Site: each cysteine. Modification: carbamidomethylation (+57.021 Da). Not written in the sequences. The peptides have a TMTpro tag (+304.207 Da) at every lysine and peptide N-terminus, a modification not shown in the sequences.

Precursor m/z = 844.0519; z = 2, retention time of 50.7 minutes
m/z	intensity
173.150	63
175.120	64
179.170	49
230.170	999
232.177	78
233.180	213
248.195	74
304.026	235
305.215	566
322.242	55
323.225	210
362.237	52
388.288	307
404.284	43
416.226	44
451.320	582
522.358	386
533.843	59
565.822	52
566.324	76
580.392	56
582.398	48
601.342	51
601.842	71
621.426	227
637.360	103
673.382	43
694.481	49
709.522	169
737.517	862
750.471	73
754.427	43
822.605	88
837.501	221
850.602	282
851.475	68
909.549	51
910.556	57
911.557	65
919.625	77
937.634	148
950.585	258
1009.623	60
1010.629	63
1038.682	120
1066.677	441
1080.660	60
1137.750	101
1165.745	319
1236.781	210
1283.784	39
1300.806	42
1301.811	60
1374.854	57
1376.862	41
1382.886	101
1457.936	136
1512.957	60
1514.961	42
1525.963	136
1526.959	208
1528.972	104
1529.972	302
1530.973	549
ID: KLSEVAK
Confidence in the match: 99%
Chemical formula: C58[13C]21H138N12[15N]6O20; Mass error: +1.8 ppm; Share of listed intensity explained: 49%; Bonds covered: 6 of 6; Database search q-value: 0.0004; Precursor neutral mass: 1686.089 Da; Residues whose order the peaks leave open: none
Identified fragments: b1+ 737.517 | y1+ 451.320 | whole tag 305.215 | b4+ 1066.677 | y2+ 522.358 | b5+ 1165.745 | b2+ 850.602 | y6+ 950.585 | y3+ 621.426 | y5+ 837.501 | b6+ 1236.781 | a1+ 709.522 | b3+ 937.634 | a4+ 1038.682 | a5+ 1137.750 | a2+ 822.605 | b3-H2O+ 919.625 | y4+ 750.471 | b4++ 533.843

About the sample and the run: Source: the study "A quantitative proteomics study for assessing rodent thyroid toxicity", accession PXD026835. Sample species: Rattus norvegicus. Conditions of this sample: strain: Wistar (RjHan:WI), male; material: liver; fraction: 1. Proteins were proteolysed with trypsin. These are HCD spectra acquired on Q Exactive HF.